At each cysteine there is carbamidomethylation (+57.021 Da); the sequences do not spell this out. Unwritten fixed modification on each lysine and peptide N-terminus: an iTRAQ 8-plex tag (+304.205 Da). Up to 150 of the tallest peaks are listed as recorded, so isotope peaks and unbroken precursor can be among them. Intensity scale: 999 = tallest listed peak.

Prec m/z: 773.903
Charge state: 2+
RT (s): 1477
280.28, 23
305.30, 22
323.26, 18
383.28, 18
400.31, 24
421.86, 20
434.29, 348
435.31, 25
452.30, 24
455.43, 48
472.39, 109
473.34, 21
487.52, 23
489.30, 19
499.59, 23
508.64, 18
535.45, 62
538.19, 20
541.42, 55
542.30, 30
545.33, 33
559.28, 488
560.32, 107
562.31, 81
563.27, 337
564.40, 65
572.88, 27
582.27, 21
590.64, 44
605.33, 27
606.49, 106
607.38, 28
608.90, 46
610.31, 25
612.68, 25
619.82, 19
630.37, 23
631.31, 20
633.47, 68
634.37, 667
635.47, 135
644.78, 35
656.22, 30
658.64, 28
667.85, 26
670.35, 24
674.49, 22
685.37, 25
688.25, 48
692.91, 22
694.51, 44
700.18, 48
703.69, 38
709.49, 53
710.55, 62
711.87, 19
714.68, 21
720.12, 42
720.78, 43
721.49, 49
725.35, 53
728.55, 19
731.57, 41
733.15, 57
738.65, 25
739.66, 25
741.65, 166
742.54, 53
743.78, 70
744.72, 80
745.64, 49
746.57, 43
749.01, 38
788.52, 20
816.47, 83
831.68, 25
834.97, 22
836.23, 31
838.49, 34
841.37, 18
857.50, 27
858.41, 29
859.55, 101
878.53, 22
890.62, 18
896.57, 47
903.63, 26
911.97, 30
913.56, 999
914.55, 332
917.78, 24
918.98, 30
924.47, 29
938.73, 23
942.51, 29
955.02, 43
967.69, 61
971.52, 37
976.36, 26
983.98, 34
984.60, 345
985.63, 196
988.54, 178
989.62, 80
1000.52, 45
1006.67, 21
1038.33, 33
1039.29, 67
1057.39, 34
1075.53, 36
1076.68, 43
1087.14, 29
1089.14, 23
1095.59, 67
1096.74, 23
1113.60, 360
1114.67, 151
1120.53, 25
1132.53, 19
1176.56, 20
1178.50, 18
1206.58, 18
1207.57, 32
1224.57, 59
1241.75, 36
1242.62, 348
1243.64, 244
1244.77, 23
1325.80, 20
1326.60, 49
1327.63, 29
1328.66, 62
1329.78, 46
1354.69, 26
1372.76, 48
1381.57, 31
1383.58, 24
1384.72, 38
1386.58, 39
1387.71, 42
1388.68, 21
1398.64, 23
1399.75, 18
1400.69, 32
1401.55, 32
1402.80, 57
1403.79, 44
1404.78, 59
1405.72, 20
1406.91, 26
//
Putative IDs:
  EEAPGAESPSLR: 99%
Backbone bonds with an ion: 8 of 11; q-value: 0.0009; From protein: Transmembrane and ubiquitin-like domain-containing protein 1 (Tmub1, Q53AQ4); Protein positions: 64-75; Measured neutral mass: 1545.791 Da
Fragment assignments: b1 434.29, b1 isotope 435.31, y4 472.39, y4 isotope 473.34, b2-H2O 545.33, y5 559.28, y5 isotope 560.32, b2 563.27, b2 isotope 564.40, a3 606.49, b3 634.37, b3 isotope 635.47, y6-H2O 670.35, y8 816.47, b6 859.55, y9 913.56, y9 isotope 914.55, y10 984.60, y10 isotope 985.63, b7 988.54, b7 isotope 989.62, b8 1075.53, y11-H2O 1095.59, y11-H2O isotope 1096.74, y11 1113.60, y11 isotope 1114.67, b11-H2O 1354.69, b11 1372.76

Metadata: organism=Rattus rattus. The sample: material: INS-1E insulinoma cells; strain: INS-1E. enzyme=trypsin. These are CID spectra acquired on LTQ Orbitrap Velos. MS2 resolution: low (0.5 m/z tolerance).